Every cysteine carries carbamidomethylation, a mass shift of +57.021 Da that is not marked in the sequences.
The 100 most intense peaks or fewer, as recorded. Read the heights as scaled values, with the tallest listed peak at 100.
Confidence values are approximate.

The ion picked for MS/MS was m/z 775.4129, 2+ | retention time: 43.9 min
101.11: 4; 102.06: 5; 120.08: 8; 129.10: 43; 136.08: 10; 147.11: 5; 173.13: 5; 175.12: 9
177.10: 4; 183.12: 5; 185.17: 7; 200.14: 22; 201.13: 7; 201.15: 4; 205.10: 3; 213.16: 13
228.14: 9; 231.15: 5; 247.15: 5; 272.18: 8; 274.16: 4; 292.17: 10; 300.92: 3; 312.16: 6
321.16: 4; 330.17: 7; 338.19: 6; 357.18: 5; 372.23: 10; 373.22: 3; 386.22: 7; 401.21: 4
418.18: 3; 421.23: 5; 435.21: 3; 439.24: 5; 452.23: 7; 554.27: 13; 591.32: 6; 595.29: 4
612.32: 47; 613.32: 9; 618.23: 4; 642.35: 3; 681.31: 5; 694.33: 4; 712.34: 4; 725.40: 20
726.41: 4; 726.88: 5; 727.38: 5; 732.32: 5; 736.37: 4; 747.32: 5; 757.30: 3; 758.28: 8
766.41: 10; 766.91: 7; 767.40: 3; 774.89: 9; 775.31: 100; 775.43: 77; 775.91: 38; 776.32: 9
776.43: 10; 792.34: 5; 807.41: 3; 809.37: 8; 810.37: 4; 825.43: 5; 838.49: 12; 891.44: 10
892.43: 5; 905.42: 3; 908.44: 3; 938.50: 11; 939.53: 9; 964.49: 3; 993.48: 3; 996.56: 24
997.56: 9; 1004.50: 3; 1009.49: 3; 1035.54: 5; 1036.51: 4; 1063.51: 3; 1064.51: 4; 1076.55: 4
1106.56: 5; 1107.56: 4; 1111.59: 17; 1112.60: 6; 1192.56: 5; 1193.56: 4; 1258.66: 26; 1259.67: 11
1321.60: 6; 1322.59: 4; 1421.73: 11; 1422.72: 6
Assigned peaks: 175.12: y1 +R, 272.18: y2 +P, 386.22: y3 +N, 612.32: y5 +PE, 725.40: y6 +I, 838.49: y7 +I, 939.53: y8 +T, 996.56: y9 +G, 1111.59: y10 +D, 1258.66: y11 +F, 1421.73: y12 +Y, 292.17: b2 +KY, 439.24: b3 +F, 554.27: b4 +D, 712.34: b6 +GT, 825.43: b7 +I, 938.50: b8 +I, 595.29: y5-17, 274.16: b2-18, 421.23: b3-18, 694.33: b6-18, 807.41: b7-18, 101.11: a1, 766.41: parent-18^2, 102.06: immonium E, 120.08: immonium F, 136.08: immonium Y, 613.32: y5 13C, 766.91: parent-18^2 13C, 997.56: y9 13C, 1112.60: y10 13C, 1259.67: y11 13C, 1422.72: y12 13C
Interpretation: KYFDGTIIPENPR (confident, 99%)
Calculated monoisotopic mass: 1548.7936 Da; Bond coverage: 11 of 12; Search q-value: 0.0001; Protein match: Alanine--tRNA ligase (alaS, A0AAW9K365); Position in protein: 50-62; Measured neutral mass: 1548.811 Da; Residues whose order the peaks leave open: P9-E10

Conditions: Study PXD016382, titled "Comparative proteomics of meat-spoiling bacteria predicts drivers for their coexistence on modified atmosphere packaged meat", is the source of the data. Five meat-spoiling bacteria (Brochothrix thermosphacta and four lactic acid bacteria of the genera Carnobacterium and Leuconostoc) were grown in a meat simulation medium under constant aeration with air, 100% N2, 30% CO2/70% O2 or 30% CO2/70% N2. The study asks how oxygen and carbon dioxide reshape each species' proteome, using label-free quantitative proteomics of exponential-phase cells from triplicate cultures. Experimental condition: material: bacterial cells; medium: meat simulation medium; time: exponential growth phase. The sample was digested using trypsin. Peptides were fragmented with HCD and the spectra were recorded on Q Exactive HF-X.